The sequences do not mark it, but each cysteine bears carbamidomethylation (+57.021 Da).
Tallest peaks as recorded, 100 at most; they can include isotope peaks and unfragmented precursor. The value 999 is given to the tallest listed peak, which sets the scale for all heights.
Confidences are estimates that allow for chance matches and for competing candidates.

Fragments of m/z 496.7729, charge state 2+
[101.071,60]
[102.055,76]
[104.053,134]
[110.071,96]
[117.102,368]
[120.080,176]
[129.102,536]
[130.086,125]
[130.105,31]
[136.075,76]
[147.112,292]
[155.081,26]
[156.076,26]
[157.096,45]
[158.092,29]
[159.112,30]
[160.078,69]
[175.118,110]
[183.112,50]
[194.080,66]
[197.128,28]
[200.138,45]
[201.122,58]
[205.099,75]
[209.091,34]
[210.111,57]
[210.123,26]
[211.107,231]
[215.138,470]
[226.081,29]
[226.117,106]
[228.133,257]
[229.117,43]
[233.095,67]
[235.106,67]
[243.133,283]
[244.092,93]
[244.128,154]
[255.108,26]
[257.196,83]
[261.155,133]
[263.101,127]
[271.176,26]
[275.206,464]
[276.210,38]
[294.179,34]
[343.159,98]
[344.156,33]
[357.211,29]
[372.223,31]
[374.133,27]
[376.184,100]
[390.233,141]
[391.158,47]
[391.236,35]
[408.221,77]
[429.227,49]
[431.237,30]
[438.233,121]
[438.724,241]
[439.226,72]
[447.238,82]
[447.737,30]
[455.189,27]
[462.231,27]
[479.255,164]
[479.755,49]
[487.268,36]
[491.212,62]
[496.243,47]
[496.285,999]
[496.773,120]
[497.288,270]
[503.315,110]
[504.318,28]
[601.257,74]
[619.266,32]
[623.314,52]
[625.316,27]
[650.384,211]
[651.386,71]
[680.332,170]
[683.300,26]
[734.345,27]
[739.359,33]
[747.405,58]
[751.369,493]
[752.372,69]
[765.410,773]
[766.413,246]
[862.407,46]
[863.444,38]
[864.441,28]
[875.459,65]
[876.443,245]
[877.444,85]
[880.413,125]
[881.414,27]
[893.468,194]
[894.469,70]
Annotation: y1 = 147.11; y2 = 275.21; y3 = 390.23; y4 = 503.32; y5 = 650.38; y6 = 765.41; y7 = 893.47; y7++ = 447.24; b2 = 228.13; b3 = 343.16; y1-H2O = 129.10; y1-NH3 = 130.09; y2-H2O = 257.20; y3-H2O = 372.22; y6-H2O = 747.41; y7-H2O = 875.46; y7-NH3 = 876.44; y7-H2O++ = 438.23; y7-NH3++ = 438.72; b2-H2O = 210.12; b2-NH3 = 211.11; a2 = 200.14; prec++ = 496.77; int LDK = 357.21; int DFL = 376.18; int QDF = 391.16; int DFLD = 491.21; imm. Q = 101.07; imm. F = 120.08; y1-H2O isotope = 130.11; y2 isotope = 276.21; y3 isotope = 391.24; y7-NH3++ isotope = 439.23; y7++ isotope = 447.74; y4 isotope = 504.32; y5 isotope = 651.39; y6 isotope = 766.41; y7-NH3 isotope = 877.44; y7 isotope = 894.47
Suggested sequence: VQDFLDKK 0.99
Elemental formula: C45H73N11O14; Calculated mass: 991.5338 Da; Error: -2.6 ppm; Explained intensity: 48%; Backbone bonds with an ion: 7 of 7; Protein: Protein disulfide-isomerase (LOC116295368, A0A6P8I2E5); Position in protein: 340-347; Order taken from the database: none

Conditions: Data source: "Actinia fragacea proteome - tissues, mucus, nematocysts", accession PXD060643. The sample derives from Actinia fragacea. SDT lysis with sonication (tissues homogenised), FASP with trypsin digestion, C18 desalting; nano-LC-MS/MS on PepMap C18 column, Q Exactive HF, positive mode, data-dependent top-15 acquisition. Digestion: trypsin. How were the spectra acquired? On Q Exactive HF, using HCD.